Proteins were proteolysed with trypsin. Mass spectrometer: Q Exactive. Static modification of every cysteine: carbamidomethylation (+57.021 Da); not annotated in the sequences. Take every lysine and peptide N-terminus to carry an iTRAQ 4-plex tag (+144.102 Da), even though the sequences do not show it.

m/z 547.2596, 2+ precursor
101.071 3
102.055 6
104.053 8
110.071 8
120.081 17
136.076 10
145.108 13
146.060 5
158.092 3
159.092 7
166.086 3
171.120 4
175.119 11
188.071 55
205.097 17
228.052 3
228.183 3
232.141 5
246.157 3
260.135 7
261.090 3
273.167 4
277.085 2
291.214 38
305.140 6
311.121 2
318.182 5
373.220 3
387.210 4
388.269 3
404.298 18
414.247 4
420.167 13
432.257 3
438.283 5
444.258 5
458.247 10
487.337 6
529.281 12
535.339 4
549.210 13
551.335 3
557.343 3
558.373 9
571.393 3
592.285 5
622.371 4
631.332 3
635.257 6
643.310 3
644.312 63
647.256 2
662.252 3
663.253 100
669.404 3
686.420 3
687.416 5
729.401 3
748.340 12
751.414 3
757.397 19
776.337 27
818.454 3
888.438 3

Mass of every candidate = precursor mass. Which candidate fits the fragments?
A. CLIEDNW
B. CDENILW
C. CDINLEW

Pick B, CDENILW. Ion matches (b and y): 2 for A, 7 for B and 3 for C.

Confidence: 98%
Interpreted peaks:
- imm E, 102.055
- intact tag, 145.108
- imm W, 159.092
- y1, 205.097
- b1, 305.140
- y2, 318.182
- b2, 420.167
- b3, 549.210
- a4, 635.257
- b4, 663.253
- a5, 748.340
- b5, 776.337